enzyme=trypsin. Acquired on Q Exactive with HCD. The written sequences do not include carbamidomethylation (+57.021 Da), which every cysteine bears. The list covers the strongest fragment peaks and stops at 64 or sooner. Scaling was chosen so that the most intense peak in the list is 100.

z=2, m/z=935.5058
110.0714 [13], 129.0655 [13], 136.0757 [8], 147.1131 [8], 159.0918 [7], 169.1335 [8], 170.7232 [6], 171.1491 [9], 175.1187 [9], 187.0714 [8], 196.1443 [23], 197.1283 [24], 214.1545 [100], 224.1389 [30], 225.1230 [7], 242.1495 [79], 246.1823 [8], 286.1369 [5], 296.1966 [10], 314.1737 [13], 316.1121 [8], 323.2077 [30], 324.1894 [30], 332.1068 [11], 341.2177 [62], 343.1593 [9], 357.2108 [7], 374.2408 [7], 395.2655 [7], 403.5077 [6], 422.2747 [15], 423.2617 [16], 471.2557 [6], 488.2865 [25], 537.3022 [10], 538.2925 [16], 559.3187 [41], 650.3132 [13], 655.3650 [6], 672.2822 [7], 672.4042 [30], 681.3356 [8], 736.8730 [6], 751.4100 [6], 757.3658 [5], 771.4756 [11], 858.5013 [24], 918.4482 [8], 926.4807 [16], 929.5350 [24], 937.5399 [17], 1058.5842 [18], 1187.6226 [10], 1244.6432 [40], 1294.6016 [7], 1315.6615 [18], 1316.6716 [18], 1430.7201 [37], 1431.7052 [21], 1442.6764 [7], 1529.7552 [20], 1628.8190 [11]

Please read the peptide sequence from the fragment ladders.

The 2+ precursor ion, m/z 935.5058, has neutral mass 1868.997 Da.

Series: y; read from: C-terminus; start: water plus a proton (19.018):
y1 147.1131: +128.0953 = K
y2 246.1823: +99.0692 = V
y3 374.2408: +128.0585 = Q
y4 488.2865: +114.0457 = N
y5 559.3187: +71.0322 = A
y6 672.4042: +113.0855 = L/I
y7 771.4756: +99.0714 = V
y8 858.5013: +87.0257 = S
y9 929.5350: +71.0337 = A
y10 1058.5842: +129.0492 = E
y11 1187.6226: +129.0384 = E
y12 1244.6432: +57.0206 = G
y13 1315.6615: +71.0183 = A
y15 1529.7552: +214.0937 = possibly D + V
y16 1628.8190: +99.0638 = V
Interval from the last y ion to the full peptide (MH+): 241.19 = possibly K + L/I

Starting from a proton (1.007), the b series reads from the N-terminus:
b2 242.1495: +241.1422 = possibly L/I + Q
b3 341.2177: +99.0682 = V

The steps fix [gap 241.1422]V[gap 214.0937]AGEEASVLANQVK, where a mass stands for residues that they leave open. Read L as L or I.

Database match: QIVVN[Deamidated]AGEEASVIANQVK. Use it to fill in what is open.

QI weighs 241.143, for the gap of 241.1422.
VN[Deamidated] weighs 214.095, for the gap of 214.0937.
Total: 1868.984 Da calculated, 1868.997 Da from the precursor.

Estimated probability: 98%
Labelled peaks: 129.0655 [AG internal]; 147.1131 [y1]; 187.0714 [N[Deamidated]A internal]; 214.1545 [a2]; 224.1389 [b2-H2O]; 225.1230 [b2-NH3]; 242.1495 [b2]; 246.1823 [y2]; 286.1369 [VN[Deamidated]A internal]; 316.1121 [GEE internal]; 323.2077 [b3-H2O]; 324.1894 [b3-NH3]; 341.2177 [b3]; 343.1593 [VN[Deamidated]AG internal]; 357.2108 [y3-NH3]; 374.2408 [y3]; 422.2747 [b4-H2O]; 423.2617 [b4-NH3]; 471.2557 [y4-NH3]; 488.2865 [y4]; 537.3022 [b5-H2O]; 538.2925 [b5-NH3]; 559.3187 [y5]; 655.3650 [y6-NH3]; 672.4042 [y6]; 771.4756 [y7]; 858.5013 [y8]; 926.4807 [precursor-H2O 2+]; 929.5350 [y9]; 1058.5842 [y10]; 1187.6226 [y11]; 1244.6432 [y12]; 1315.6615 [y13]; 1316.6716 [y13 M+1]; 1430.7201 [y14]; 1529.7552 [y15]; 1628.8190 [y16]